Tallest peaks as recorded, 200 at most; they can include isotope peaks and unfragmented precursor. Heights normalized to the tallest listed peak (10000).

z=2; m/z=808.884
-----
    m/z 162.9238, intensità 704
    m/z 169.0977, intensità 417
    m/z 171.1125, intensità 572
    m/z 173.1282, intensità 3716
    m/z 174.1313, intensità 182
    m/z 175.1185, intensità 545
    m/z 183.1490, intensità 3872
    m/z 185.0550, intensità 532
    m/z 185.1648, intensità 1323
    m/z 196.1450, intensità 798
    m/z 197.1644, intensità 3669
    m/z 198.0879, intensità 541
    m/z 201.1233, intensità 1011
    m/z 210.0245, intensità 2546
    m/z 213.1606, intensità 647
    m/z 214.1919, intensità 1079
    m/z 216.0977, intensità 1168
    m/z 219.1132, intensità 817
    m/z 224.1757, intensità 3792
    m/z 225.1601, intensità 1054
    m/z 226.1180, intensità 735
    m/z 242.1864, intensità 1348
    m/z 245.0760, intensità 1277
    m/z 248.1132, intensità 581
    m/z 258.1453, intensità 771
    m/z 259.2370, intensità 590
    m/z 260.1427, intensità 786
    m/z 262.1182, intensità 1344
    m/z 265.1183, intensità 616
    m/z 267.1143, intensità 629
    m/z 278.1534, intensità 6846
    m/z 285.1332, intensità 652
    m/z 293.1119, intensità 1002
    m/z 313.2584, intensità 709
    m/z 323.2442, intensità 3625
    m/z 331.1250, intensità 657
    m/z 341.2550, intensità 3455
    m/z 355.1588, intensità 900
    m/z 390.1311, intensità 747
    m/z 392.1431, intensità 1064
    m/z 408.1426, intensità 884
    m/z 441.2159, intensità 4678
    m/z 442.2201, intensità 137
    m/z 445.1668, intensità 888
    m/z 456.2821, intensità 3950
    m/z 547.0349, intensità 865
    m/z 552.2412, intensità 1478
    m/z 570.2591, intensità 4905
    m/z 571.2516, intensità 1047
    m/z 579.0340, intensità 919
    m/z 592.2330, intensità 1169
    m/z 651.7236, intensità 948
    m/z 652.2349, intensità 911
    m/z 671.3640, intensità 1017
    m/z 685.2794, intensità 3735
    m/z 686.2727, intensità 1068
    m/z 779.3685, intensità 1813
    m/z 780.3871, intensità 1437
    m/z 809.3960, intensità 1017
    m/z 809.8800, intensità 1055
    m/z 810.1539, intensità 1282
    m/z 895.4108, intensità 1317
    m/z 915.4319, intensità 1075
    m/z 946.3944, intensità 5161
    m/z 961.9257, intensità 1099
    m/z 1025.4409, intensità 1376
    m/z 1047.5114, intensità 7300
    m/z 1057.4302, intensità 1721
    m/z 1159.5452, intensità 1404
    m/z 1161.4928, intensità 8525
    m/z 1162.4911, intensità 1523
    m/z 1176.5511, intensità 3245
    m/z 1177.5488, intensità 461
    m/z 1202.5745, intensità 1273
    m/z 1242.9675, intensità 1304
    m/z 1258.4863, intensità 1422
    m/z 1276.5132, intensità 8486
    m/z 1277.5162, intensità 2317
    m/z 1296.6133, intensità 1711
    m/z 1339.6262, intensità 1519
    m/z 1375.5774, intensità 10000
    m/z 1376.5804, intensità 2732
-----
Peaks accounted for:
278.15  y2
441.22  y3
570.26  y4
685.28  y5
946.39  y7
1161.49  y9
1276.51  y10
1375.58  y11
242.19  b2
341.26  b3
456.28  b4
1047.51  b9
1176.55  b10
1339.63  b11
260.14  y2-H2O
1057.43  y8-NH3
224.18  b2-H2O
225.16  b2-NH3
323.24  b3-H2O
214.19  a2
313.26  a3
185.16  LV-CO internal
198.09  SQ-H2O internal
213.16  LV internal
216.10  SQ internal
245.08  DE internal
262.12  NF internal
265.12  EY-CO internal
293.11  EY internal
331.13  DSQ internal
390.13  DEY-H2O internal
392.14  FDE internal
408.14  DEY internal
445.17  DSQN internal
442.22  y3 M+1
1162.49  y9 M+1
1177.55  b10 M+1
1277.52  y10 M+1
1376.58  y11 M+1
Possible peptides:
1. KLVDSQNFDEYMK | 99%
Mods: none | Chemical formula: C71H109N17O24S | Calculated mass: 1615.7552 Da | Cleavages seen: 8 of 12 | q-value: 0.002 | Observed mass: 1615.753 Da | Order not shown by the fragments: K1-L2, S5-Q6, N7-F8, M12-K13

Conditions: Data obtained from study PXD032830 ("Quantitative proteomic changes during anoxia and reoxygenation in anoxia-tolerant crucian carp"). Conditions of this sample: organism: Carassius carassius. Peptides were generated by digestion with trypsin. The mass spectrometer was Q Exactive.